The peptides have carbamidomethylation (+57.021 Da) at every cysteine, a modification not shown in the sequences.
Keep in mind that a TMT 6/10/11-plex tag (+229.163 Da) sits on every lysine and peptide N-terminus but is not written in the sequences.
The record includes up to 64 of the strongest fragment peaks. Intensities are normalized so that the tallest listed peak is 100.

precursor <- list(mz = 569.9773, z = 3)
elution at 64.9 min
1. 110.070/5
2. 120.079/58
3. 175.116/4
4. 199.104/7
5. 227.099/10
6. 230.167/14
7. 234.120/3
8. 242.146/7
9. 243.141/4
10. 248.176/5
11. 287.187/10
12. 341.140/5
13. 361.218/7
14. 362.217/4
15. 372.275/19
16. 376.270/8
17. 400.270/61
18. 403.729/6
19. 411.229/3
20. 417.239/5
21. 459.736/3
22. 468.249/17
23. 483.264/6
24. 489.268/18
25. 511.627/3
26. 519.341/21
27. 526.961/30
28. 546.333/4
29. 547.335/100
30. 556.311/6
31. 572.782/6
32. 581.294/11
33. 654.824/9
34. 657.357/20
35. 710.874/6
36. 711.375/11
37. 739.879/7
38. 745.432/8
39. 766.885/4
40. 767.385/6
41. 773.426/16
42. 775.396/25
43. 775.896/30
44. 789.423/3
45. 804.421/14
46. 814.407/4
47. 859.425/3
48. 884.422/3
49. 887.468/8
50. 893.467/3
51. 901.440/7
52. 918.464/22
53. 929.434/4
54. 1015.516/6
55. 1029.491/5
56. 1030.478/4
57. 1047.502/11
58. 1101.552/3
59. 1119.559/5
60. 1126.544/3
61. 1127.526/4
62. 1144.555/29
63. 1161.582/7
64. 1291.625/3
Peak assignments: 417.239: y3 | 411.229: y6++ | 468.249: y7++ | 1161.582: y9 | 581.294: y9++ | 654.824: y10++ | 711.375: y11++ | 287.187: b1 | 400.270: b2 | 547.335: b3 | 773.426: b5 | 887.468: b6 | 556.311: y4-NH3 | 657.357: y5-NH3 | 804.421: y6-NH3 | 918.464: y7-NH3 | 459.736: y7-NH3++ | 1047.502: y8-NH3 | 1144.555: y9-NH3 | 572.782: y9-NH3++ | 1291.625: y10-NH3 | 372.275: a2 | 519.341: a3 | 745.432: a5 | 199.104: int. PE-CO | 227.099: int. PE | 341.140: int. PEN | 120.079: imm(F) | 230.167: cleaved tag
Assignment: GLFPENFTRRLE
Conf.: 99%
Mods: only the fixed ones
Cleavages seen: 6 of 11
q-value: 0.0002
Order taken from the database: P4-E5, F7-R9, R10-E12

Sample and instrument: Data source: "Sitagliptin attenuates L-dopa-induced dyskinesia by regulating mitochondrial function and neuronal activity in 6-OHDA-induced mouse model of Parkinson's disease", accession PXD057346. This one is from Mus musculus. Sample conditions: run type: fraction series; material: striatum; mixed conditions: vehicle + L-dopa and sitagliptin + L-dopa; fraction: fraction 11. Protein cleavage by trypsin. MS instrument: Orbitrap Exploris 240 | fragmentation: HCD.